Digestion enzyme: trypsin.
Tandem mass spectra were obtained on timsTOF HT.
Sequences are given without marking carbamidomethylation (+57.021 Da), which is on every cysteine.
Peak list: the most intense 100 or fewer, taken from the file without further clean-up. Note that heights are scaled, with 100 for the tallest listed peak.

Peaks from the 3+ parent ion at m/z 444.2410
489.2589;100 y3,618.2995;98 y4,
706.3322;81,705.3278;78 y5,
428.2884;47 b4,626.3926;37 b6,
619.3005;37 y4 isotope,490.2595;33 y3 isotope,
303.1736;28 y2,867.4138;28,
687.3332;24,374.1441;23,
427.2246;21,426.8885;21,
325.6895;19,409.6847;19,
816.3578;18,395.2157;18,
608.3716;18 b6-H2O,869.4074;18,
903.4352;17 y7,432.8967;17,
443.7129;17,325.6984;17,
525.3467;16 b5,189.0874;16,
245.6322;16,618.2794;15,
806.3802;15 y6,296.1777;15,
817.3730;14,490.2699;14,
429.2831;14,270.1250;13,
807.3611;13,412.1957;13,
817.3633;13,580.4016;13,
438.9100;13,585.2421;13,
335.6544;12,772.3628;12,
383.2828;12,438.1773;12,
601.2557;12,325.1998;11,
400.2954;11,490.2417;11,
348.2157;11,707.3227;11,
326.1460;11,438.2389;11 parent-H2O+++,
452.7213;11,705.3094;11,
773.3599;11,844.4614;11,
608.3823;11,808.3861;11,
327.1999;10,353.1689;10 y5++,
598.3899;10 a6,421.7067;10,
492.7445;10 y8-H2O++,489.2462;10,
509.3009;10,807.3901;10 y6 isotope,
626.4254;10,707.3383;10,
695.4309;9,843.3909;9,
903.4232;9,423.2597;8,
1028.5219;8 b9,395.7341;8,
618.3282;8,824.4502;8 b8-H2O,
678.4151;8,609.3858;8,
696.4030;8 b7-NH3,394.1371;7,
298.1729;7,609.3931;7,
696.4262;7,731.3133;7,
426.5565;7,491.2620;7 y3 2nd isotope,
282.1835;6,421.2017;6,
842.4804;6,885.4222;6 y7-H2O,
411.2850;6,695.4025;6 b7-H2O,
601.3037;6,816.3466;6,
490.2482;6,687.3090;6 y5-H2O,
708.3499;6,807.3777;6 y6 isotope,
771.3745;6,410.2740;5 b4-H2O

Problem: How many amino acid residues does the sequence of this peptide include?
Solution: Its length is 11 residues.

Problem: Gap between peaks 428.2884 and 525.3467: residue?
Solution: With a residue mass of 97.0528, proline (P) matches the gap of 97.0583.

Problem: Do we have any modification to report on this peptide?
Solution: No, nothing to report.

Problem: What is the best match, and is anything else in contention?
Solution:
  KLSVPTSEWQR (confidence 0.99)